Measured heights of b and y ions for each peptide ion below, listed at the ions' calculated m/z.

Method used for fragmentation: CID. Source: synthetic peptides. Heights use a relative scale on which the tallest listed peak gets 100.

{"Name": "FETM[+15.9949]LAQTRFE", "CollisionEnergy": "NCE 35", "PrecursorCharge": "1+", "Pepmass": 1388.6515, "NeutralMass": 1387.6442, "msms": [[451.2299, 1, "y3"], [552.2776, 3, "y4"], [638.2854, 1, "b5"], [680.3362, 5, "y5"], [709.3225, 3, "b6"], [751.3734, 4, "y6"], [864.4574, 11, "y7"], [938.4288, 3, "b8"], [1011.4928, 4, "y8"], [1094.5299, 19, "b9"], [1112.5405, 100, "y9"], [1241.5830, 37, "y10"]]}

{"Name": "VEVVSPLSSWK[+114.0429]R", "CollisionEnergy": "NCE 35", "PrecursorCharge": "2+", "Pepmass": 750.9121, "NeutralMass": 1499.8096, "msms": [[229.1183, 11, "b2"], [328.1867, 23, "b3"], [417.2568, 4, "y2"], [427.2551, 9, "b4"], [494.2722, 17, "y7(2+)"], [514.2871, 9, "b5"], [537.7881, 18, "y8(2+)"], [587.3224, 12, "y9(2+)"], [603.3362, 8, "y3"], [611.3399, 2, "b6"], [636.8566, 34, "y10(2+)"], [663.8563, 1, "b11(2+)"], [690.3682, 15, "y4"], [701.3779, 6, "y11(2+)"], [724.4240, 7, "b7"], [777.4002, 18, "y5"], [811.4560, 2, "b8"], [890.4843, 4, "y6"], [898.4880, 2, "b9"], [987.5370, 100, "y7"], [1074.5691, 76, "y8"], [1084.5674, 1, "b10"], [1173.6375, 18, "y9"], [1272.7059, 4, "y10"], [1326.7052, 4, "b11"]]}

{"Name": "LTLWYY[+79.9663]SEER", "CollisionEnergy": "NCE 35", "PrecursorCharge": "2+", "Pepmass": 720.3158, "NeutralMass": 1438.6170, "msms": [[215.1390, 2, "b2"], [304.1616, 5, "y2"], [328.2231, 3, "b3"], [433.2041, 2, "y3"], [463.6682, 2, "y6(2+)"], [514.3024, 18, "b4"], [520.2361, 12, "y4"], [556.7079, 23, "y7(2+)"], [613.2499, 53, "y8(2+)"], [663.7737, 9, "y9(2+)"], [677.3657, 15, "b5"], [763.2658, 46, "y5"], [920.3954, 6, "b6"], [926.3292, 100, "y6"], [1007.4274, 2, "b7"], [1112.4084, 73, "y7"], [1136.4700, 4, "b8"], [1225.4926, 14, "y8"], [1265.5126, 4, "b9"], [1326.5402, 1, "y9"]]}